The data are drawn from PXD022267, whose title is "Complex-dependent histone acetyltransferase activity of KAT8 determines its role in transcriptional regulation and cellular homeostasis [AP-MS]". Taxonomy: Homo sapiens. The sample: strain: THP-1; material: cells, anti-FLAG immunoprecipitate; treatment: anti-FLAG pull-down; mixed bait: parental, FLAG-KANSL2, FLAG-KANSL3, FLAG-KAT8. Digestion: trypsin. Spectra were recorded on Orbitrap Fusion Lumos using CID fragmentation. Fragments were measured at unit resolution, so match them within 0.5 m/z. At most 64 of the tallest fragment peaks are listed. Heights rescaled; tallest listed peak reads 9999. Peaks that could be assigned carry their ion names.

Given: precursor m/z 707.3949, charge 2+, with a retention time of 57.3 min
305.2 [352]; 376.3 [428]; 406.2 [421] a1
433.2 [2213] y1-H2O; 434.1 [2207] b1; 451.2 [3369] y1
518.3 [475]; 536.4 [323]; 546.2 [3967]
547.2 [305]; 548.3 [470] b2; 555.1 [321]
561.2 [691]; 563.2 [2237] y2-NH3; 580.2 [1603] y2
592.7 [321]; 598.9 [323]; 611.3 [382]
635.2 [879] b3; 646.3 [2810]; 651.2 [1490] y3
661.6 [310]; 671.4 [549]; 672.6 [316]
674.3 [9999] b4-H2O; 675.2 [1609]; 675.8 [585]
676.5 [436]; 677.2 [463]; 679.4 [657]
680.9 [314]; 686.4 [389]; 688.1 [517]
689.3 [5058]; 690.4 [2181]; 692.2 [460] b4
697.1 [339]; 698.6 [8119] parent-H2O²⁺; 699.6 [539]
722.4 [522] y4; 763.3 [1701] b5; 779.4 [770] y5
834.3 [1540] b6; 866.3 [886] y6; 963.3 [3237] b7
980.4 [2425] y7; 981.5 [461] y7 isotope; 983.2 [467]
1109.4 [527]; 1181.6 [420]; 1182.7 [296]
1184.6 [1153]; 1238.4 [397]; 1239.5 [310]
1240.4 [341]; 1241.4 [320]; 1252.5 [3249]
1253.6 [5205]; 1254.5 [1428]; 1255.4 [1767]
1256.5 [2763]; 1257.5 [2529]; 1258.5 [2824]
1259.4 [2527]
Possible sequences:
#1 [TMTpro]-ENSGAAEK[TMTpro], probability 0.99
Modifications: a TMTpro tag on the N-terminus and a TMTpro tag on K8; Formula: C47[13C]14H102N12[15N]4O21; Precursor error: -0.3 ppm; Matched intensity: 47%; Cleavages seen: 7 of 7; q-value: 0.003; Protein: Insulin-like growth factor 2 mRNA-binding protein 2 (IGF2BP2, Q9Y6M1); Position in protein: 233-240; Species: Homo sapiens; Observed mass: 1412.775 Da; Stretches of unproven order: none